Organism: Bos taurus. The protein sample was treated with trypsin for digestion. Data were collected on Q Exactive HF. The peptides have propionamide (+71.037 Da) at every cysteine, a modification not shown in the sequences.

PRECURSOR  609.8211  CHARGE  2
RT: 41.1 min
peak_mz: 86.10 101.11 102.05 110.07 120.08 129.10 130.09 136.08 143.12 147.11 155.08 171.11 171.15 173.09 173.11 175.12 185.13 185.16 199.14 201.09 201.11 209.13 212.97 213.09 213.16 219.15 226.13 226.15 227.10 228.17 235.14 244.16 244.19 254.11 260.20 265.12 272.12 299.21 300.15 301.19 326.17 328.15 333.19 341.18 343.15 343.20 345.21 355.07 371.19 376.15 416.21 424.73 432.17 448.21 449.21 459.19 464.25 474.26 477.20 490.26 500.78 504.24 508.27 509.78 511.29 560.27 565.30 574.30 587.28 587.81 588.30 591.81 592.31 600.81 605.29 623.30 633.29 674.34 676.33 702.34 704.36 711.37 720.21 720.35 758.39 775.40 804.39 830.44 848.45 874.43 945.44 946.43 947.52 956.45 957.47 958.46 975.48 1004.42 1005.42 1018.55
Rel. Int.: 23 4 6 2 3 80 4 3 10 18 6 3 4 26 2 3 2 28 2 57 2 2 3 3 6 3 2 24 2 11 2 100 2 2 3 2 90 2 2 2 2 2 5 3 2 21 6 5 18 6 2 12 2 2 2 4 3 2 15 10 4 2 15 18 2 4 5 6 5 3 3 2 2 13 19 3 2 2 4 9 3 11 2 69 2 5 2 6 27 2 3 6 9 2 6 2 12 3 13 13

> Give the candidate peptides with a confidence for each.
AEAVKPDYTPK
How sure: 0.99

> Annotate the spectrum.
{"147.11": "y1", "244.16": "y2", "345.21": "y3", "508.27": "y4", "623.30": "y5", "720.35": "y6", "848.45": "y7", "424.73": "y7^2", "947.52": "y8", "474.26": "y8^2", "1018.55": "y9", "509.78": "y9^2", "574.30": "y10^2", "201.09": "b2", "272.12": "b3", "371.19": "b4", "711.37": "b7", "874.43": "b8", "975.48": "b9", "129.10": "y1-H2O", "130.09": "y1-NH3", "226.15": "y2-H2O", "490.26": "y4-H2O", "605.29": "y5-H2O", "702.34": "y6-H2O", "830.44": "y7-H2O", "416.21": "y7-NH3^2", "500.78": "y9-H2O^2", "565.30": "y10-H2O^2", "254.11": "b3-H2O", "957.47": "b9-H2O", "173.09": "a2", "343.20": "a4", "600.81": "p-H2O^2", "143.12": "AV-CO internal", "171.11": "AV internal", "213.09": "PD internal", "228.17": "VK internal", "265.12": "YT internal", "299.21": "AVK internal", "300.15": "EAV internal", "341.18": "KPD internal", "376.15": "PDY internal", "477.20": "PDYT internal", "504.24": "KPDY internal", "101.11": "Imm-K", "102.05": "Imm-E", "136.08": "Imm-Y"}

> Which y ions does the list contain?
y1, y2, y3, y4, y5, y6, y7, y8, y9 and y10.

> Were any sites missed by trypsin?
Missed sites: 0.

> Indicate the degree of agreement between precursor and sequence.
The computed m/z is 609.8219; the error is therefore -1.3 ppm.